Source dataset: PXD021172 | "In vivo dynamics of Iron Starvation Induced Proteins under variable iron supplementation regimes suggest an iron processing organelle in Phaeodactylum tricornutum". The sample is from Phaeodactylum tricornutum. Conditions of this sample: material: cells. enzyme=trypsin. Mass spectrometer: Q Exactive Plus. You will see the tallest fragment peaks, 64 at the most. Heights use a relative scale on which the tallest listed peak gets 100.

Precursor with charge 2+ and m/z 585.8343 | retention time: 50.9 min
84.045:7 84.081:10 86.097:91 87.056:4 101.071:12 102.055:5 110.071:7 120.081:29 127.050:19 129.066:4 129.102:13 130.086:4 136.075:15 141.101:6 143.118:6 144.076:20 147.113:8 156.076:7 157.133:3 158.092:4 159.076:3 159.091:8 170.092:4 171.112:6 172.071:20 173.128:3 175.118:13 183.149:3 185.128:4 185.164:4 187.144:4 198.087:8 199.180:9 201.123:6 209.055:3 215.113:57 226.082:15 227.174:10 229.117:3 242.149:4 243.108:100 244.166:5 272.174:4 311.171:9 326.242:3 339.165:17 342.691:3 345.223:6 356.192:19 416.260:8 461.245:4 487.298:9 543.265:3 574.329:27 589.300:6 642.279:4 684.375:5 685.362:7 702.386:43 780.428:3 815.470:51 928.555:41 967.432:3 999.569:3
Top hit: [Carbamidomethyl]-NALLQSAAGRL
Confidence in the match: favoured, 70%
Observed mass: 1169.654 Da
Peak assignments:
243.108,b2
86.097,imm L/I
215.113,a2
815.470,y8
702.386,y7
928.555,y9
574.329,y6
144.076,a1
172.071,b1
356.192,b3
339.165,b3-NH3
226.082,b2-NH3
101.071,imm Q
227.174,int(LL)
199.180,int(LL-CO)
487.298,y5
416.260,y4
84.045,imm Q-NH3
685.362,y7-NH3
345.223,y3
129.066,int(AG)
242.149,int(LQ)
87.056,imm N
185.128,int(AL)
342.691,y7-H2O++
157.133,int(AL-CO)
159.076,int(SA)